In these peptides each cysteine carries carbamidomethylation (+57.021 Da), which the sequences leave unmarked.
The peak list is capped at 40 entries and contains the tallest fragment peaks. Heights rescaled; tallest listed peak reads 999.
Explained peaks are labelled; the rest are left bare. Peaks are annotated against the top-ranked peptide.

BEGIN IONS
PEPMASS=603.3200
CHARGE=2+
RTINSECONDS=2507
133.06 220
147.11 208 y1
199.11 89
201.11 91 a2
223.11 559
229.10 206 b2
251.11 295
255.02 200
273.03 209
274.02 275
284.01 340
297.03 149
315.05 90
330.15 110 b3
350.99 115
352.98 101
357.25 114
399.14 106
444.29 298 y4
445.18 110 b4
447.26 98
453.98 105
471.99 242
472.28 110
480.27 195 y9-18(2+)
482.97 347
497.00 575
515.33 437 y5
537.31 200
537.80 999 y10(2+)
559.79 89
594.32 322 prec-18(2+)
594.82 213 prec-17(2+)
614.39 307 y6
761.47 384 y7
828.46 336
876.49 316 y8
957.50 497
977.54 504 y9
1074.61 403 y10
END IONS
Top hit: MPTN[+0.9840]FVAPTVK
Chance of being right: 99%
Chemical formula: C55H88N12O16S | Monoisotopic mass: 1204.6162 Da | Precursor mass error: +7.7 ppm | Bonds covered: 8 of 10

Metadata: Sample from Homo sapiens. The enzyme used for digestion was trypsin. The fragments were produced by HCD.